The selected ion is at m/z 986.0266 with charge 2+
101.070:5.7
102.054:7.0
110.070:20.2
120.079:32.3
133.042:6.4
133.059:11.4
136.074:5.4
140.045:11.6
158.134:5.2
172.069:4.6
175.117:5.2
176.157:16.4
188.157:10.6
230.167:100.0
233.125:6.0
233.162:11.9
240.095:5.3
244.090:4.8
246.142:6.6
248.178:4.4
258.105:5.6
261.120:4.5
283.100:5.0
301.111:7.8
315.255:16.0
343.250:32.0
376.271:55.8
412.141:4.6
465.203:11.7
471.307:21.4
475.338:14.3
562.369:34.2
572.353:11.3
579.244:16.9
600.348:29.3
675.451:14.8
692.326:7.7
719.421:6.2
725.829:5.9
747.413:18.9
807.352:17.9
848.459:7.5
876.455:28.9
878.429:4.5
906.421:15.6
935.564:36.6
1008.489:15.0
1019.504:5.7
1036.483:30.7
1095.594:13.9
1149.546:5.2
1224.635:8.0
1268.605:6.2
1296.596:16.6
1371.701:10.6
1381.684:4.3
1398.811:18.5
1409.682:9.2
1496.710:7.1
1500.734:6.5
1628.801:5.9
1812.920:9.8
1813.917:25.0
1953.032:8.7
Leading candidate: [+229.1629]-LQEFEC[+57.0215]PYLSVK[+229.1629] (99%)
Precursor mass error: -10.3 ppm; Explained intensity: 69%; Residues whose order the peaks leave open: P7-Y8
Identified fragments:
  101.070 imm(Q)
  102.054 imm(E)
  120.079 imm(F)
  133.042 imm(C(cam))
  136.074 imm(Y)
  230.167 whole tag
  233.125 int(PY-CO)
  240.095 int(QE-H2O)
  258.105 int(QE)
  261.120 int(PY)
  315.255 a1
  343.250 b1
  376.271 y1
  471.307 b2
  475.338 y2
  562.369 y3
  572.353 a3
  600.348 b3
  675.451 y4
  719.421 a4
  747.413 b4
  848.459 a5
  876.455 b5
  935.564 y6
  1008.489 a6
  1036.483 b6
  1095.594 y7
  1224.635 y8
  1268.605 a8
  1296.596 b8
  1371.701 y9
  1381.684 a9
  1409.682 b9
  1496.710 b10
  1500.734 y10
  1628.801 y11

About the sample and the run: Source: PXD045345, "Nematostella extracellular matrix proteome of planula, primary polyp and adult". The sample originates from Nematostella vectensis. The protease here was trypsin. Analysis was carried out on Q Exactive.